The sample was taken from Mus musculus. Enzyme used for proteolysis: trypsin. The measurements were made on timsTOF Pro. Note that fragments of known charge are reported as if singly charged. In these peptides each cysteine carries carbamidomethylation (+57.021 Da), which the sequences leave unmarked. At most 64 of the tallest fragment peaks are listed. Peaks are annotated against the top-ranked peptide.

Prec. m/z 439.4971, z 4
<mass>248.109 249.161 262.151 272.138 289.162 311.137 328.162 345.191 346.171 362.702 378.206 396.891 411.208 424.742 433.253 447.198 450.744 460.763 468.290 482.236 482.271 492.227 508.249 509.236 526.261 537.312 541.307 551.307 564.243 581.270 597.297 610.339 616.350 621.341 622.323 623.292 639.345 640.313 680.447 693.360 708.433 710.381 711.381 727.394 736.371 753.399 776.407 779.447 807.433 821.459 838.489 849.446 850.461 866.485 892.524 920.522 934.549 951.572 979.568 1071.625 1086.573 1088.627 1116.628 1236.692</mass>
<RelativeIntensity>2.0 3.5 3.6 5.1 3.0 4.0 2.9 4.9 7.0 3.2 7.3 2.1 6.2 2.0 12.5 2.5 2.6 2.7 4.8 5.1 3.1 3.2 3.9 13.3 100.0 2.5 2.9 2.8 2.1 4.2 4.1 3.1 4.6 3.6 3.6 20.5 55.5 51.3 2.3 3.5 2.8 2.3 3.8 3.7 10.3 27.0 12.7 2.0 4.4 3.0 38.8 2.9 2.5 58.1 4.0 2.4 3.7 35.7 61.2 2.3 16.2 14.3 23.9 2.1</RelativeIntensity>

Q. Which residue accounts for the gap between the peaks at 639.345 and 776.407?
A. Difference 137.062, in line with histidine (H) (residue mass 137.059).

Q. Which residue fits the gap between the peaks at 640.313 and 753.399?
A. Gap of 113.086 observed, consistent with residue mass 113.084 for leucine or isoleucine (L/I).

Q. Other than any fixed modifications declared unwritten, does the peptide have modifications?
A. Nope.

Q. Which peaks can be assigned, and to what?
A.
- 262.151: y2
- 526.261: y4
- 639.345: y5
- 776.407: y6
- 272.138: b2
- 640.313: b5
- 753.399: b6
- 866.485: b7
- 979.568: b8
- 1116.628: b9
- 345.191: y3-H2O
- 346.171: y3-NH3
- 508.249: y4-H2O
- 509.236: y4-NH3
- 621.341: y5-H2O
- 622.323: y5-NH3
- 411.208: b3-NH3
- 623.292: b5-NH3
- 736.371: b6-NH3
- 424.742: b7-H2O^2+
- 838.489: a7
- 951.572: a8
- 1088.627: a9
- 482.271: int(RPDL)

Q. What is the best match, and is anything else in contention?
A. RDRPDLILHIYTSR
Confidence: 99%
Lower-ranked matches: none

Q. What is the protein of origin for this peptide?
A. DNA dC->dU-editing enzyme APOBEC-3 (Apobec3, Q99J72), residues 339 to 352.

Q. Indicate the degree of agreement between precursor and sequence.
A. Calc. m/z 439.4970, error +0.3 ppm.

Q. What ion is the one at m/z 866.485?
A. Peak m/z 866.485 -> b7: the first 7 residues (RDRPDLI), charge 1+.